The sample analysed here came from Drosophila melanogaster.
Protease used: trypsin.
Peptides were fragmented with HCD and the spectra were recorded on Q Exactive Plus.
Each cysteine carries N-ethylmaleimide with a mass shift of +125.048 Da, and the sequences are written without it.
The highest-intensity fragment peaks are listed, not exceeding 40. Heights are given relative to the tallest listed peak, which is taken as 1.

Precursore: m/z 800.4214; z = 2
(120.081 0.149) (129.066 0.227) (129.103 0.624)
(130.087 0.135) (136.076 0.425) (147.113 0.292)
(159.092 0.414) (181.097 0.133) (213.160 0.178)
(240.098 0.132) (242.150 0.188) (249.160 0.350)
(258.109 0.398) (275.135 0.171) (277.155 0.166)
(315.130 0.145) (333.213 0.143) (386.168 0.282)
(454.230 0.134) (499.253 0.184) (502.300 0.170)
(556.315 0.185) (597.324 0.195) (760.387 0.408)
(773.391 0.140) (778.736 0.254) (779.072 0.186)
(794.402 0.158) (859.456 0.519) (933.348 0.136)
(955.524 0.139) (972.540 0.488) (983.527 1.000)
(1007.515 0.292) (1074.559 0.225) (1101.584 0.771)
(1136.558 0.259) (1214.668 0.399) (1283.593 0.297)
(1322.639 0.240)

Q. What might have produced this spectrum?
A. AGEQLEIVYTYSVK
Confidence in the match: 90%

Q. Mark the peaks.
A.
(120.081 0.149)[unassigned] (129.066 0.227)[b2] (129.103 0.624)[y1-H2O]
(130.087 0.135)[y1-NH3] (136.076 0.425)[imm Y] (147.113 0.292)[y1]
(159.092 0.414)[unassigned] (181.097 0.133)[unassigned] (213.160 0.178)[internal-IV]
(240.098 0.132)[b3-H2O] (242.150 0.188)[internal-QL] (249.160 0.350)[unassigned]
(258.109 0.398)[b3] (275.135 0.171)[unassigned] (277.155 0.166)[unassigned]
(315.130 0.145)[internal-GEQ] (333.213 0.143)[y3] (386.168 0.282)[b4]
(454.230 0.134)[unassigned] (499.253 0.184)[b5] (502.300 0.170)[unassigned]
(556.315 0.185)[unassigned] (597.324 0.195)[y5] (760.387 0.408)[y6]
(773.391 0.140)[unassigned] (778.736 0.254)[unassigned] (779.072 0.186)[unassigned]
(794.402 0.158)[unassigned] (859.456 0.519)[y7] (933.348 0.136)[unassigned]
(955.524 0.139)[unassigned] (972.540 0.488)[y8] (983.527 1.000)[unassigned]
(1007.515 0.292)[unassigned] (1074.559 0.225)[unassigned] (1101.584 0.771)[y9]
(1136.558 0.259)[unassigned] (1214.668 0.399)[y10] (1283.593 0.297)[unassigned]
(1322.639 0.240)[unassigned]

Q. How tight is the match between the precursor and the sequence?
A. Computed m/z 800.4169, giving +5.7 ppm error.

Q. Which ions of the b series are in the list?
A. b2, b3, b4 and b5.

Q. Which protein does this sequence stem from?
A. Transmembrane 9 superfamily member (TM9SF2, Q9VIK1), residues 257 to 270.